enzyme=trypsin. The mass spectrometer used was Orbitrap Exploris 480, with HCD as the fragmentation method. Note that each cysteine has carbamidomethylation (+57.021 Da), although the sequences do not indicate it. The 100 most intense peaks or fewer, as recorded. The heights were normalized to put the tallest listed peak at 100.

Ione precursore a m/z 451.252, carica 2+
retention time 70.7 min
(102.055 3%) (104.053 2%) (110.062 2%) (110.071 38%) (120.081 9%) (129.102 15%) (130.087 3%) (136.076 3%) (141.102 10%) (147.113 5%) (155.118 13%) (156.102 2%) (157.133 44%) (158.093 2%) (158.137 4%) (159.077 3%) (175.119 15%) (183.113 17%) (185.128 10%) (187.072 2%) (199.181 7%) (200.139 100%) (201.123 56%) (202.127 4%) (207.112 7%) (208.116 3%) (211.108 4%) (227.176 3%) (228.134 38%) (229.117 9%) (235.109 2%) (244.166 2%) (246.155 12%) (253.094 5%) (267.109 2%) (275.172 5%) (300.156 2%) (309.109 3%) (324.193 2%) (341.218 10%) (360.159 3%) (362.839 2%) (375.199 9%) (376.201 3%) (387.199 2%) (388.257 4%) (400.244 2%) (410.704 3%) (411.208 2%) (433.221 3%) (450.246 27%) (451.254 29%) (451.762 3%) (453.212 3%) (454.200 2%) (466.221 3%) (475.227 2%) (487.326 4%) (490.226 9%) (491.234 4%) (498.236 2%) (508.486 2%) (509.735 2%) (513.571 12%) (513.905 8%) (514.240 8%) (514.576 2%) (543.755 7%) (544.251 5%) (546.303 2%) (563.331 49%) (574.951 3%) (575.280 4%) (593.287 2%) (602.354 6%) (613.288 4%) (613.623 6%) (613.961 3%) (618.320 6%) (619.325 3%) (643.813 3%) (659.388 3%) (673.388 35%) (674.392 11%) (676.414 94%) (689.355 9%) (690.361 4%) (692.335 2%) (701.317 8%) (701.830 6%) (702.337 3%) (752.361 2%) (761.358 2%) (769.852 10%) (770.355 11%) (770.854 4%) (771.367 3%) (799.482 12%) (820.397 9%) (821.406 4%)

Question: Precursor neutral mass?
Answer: 900.489 Da, the result of (m/z minus 1.00728) times 2.

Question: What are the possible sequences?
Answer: DIADVLGAK (high, 99%)

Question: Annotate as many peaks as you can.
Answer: y(1)-H2O (129.10), y(1)-NH3 (130.09), y(1) (147.11), y(2)-H2O (200.14), a(2) (201.12), a(2) isotope (202.13), b(2)-H2O (211.11), b(2) (229.12), y(5)²⁺ (244.17), y(3) (275.17), b(3) (300.16), y(4) (388.26), precursor²⁺ (451.25), y(5) (487.33), y(6) (602.35), y(7) (673.39), y(7) isotope (674.39)
Probably co-isolated: ALNLDAIHDTVHEMAKDEAR [z=5] - y(1) (175.12), b(2) (185.13), y(2) (246.16), y(3) (375.20), y(4) (490.23), y(5) (618.32), y(6) (689.36), y(7) (820.40)